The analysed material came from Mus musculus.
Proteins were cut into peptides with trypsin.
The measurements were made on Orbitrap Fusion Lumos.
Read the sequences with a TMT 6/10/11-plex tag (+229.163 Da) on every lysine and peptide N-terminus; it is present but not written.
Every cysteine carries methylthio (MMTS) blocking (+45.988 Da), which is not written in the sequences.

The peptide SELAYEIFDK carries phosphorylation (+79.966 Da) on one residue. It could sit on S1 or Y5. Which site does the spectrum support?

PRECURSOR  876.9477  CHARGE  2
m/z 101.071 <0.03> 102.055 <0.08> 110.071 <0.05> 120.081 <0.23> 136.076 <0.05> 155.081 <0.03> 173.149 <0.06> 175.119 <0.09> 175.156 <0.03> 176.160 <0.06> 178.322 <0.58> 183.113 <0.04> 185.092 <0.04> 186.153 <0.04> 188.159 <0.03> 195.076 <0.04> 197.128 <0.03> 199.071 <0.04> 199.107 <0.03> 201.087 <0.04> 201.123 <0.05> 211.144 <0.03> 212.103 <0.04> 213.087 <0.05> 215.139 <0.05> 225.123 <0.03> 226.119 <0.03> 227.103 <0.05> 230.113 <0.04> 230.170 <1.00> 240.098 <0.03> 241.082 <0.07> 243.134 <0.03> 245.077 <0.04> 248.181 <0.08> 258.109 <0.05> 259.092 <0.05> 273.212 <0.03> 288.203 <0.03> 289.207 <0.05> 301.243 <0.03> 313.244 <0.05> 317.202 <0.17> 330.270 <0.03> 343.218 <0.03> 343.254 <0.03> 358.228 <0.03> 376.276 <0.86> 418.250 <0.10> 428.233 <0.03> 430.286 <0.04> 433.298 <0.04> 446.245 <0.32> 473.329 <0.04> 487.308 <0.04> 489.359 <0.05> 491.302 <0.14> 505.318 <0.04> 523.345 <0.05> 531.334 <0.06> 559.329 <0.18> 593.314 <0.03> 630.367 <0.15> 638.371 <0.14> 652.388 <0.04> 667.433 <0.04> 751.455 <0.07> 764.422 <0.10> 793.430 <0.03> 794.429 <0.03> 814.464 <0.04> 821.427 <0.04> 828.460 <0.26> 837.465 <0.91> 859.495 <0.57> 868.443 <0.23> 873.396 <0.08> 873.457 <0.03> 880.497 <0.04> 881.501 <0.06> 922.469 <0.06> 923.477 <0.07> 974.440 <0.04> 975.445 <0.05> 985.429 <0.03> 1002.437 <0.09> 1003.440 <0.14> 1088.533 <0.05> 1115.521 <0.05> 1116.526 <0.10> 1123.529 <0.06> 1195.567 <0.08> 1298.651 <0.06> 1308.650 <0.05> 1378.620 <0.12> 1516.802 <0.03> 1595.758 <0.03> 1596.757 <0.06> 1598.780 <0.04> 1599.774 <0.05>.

b1 at 317.202, b2 at 446.245 and b3 at 559.329 can be matched with the modification on Y5, but not with it on S1. Position of the modification: Y5. Written out: SELAY(ph)EIFDK.

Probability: 0.99
Fragment ions:
mz,ion
102.055,imm. E
120.081,imm. F
136.076,imm. Y
230.170,whole tag
289.207,a1
317.202,b1
376.276,y1
418.250,a2
428.233,b2-H2O
446.245,b2
491.302,y2
531.334,a3
559.329,b3
630.367,b4
638.371,y3
751.455,y4
873.396,b5
880.497,y5
974.440,a6
1002.437,b6
1115.521,b7
1123.529,y6